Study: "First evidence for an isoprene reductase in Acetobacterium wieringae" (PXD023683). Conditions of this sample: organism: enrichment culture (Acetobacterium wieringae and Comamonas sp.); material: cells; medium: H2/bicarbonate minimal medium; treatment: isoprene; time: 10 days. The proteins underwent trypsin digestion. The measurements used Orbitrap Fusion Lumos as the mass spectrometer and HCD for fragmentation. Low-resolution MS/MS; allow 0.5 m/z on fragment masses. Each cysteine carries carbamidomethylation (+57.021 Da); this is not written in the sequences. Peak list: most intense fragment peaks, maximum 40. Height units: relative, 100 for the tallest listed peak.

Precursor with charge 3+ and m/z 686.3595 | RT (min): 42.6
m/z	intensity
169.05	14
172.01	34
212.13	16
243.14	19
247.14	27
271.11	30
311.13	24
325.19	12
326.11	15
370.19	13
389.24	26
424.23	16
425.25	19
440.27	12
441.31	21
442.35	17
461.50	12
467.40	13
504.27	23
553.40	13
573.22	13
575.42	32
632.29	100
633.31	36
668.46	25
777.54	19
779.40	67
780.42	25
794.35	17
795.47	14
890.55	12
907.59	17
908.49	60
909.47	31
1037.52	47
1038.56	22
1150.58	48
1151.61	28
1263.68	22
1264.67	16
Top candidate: GNVVNPNVIIEEFGADTLR (prob. 0.99)
Matched intensity: 71%; Backbone bonds with an ion: 11 of 18
Fragment annotation:
b2: 172.01
a3: 243.14
b3: 271.11
b4: 370.19
y3: 389.24
y4: 504.27
b11^2 or y5: 575.42
y6: 632.29
y6+i: 633.31
b15^2: 777.54
y7: 779.40
y7+i: 780.42
b8: 794.35
b9: 907.59
y8: 908.49
y8+i: 909.47
y9: 1037.52
y9+i: 1038.56
y10: 1150.58
y10+i: 1151.61
y11: 1263.68
y11+i: 1264.67